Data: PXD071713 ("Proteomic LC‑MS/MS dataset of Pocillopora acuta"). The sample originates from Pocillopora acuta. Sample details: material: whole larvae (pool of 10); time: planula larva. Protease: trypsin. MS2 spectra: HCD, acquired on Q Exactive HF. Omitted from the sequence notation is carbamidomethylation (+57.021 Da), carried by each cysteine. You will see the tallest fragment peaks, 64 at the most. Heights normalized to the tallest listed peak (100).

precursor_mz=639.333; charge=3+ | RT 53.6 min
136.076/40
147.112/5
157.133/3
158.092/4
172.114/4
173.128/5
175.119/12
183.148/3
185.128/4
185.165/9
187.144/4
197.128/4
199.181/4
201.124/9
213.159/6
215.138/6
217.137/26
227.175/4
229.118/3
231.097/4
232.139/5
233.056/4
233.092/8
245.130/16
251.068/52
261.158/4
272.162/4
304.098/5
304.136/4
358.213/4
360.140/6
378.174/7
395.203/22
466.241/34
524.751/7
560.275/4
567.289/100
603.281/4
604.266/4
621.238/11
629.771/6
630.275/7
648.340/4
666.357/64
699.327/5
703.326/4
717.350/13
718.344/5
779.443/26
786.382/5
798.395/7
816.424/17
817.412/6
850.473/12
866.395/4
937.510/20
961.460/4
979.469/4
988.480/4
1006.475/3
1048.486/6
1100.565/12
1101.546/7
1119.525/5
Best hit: MLLTEEVYSALVTAYGR (99%)
Modified residues: none
Molecular formula: C86H138N20O27S
Share of listed intensity explained: 76%
Bonds covered: 13 of 16
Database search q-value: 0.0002
Neutral mass: 1914.977 Da
Order taken from the database: M1-L2, T4-E6
Peaks accounted for: 136.076 imm(Y), 157.133 internal AL-CO, 158.092 y(1)-NH3, 173.128 internal VT-CO, 175.119 y(1), 185.128 internal AL, 185.165 internal LV-CO, 187.144 internal LT-CO, 197.128 internal LT-H2O, 199.181 internal LL-CO, 201.124 internal VT, 213.159 internal LV, 215.138 internal LT, 217.137 a(2), 227.175 internal LL, 229.118 internal EV, 231.097 internal TE, 232.139 y(2), 245.130 b(2), 272.162 internal SAL, 358.213 b(3), 360.140 internal TEE, 378.174 y(3)-NH3, 395.203 y(3), 466.241 y(4), 567.289 y(5), 648.340 y(6)-H2O, 666.357 y(6), 699.327 b(6)-H2O, 717.350 b(6), 779.443 y(7), 798.395 b(7)-H2O, 816.424 b(7), 850.473 y(8), 937.510 y(9), 961.460 b(8)-H2O, 979.469 b(8), 1048.486 b(9)-H2O, 1100.565 y(10), 1119.525 b(10)-H2O